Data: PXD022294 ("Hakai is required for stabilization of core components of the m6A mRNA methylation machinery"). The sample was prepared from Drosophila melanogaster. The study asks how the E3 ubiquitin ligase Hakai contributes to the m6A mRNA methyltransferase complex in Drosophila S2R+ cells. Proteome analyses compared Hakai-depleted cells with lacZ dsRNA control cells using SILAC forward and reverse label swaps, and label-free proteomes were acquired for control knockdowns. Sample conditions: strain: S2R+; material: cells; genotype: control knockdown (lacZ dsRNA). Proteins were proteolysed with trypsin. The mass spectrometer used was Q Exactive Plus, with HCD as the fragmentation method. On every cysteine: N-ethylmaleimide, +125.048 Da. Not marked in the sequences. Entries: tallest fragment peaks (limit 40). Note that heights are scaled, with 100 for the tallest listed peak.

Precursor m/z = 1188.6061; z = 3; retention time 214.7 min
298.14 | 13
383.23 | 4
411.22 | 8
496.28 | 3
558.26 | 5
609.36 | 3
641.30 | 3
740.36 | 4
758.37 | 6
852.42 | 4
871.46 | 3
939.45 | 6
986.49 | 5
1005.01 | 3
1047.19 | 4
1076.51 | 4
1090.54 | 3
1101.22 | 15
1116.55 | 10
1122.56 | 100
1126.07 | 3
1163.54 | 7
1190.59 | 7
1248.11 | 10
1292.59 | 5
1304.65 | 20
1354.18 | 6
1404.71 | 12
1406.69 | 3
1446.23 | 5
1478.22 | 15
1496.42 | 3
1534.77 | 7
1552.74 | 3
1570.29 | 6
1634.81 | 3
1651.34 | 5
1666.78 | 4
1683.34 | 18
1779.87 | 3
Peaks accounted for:
ion	m/z
y(29)^3	1122.56
y(22)^2	1304.65
y(29)^2	1683.34
y(25)^2	1478.22
int PEA	298.14
y(24)^2	1404.71
y(21)^2	1248.11
int PEAI	411.22
y(20)^2	1190.59
y(26)^2	1534.77
y(10)	1163.54
y(8)	939.45
y(23)^2	1354.18
y(27)^2	1570.29
y(25)-CH4SO^2	1446.23
y(11)	1292.59
int PEAIM(ox)	558.26
y(29)-CH4SO^2	1651.34
y(9)	1076.51
y(14)	1666.78
y(7)	852.42
b(6)	609.36
b(5)	496.28
y(13)	1552.74
y(19)^2	1126.07
y(17)^2	1005.01
y(28)^2	1634.81
y(15)	1779.87
ID: VVPEAIM(ox)TVIDEELTKLNFLESHSSEFNVTR
Confidence in the match: 99%
Close rivals: n/a
Modified residues: oxidation on M7
Mass error: +2.8 ppm
Taxon: Drosophila melanogaster
Observed mass: 3562.796 Da
Order taken from the database: E13-L14, T15-K16, F19-L20, S25-R31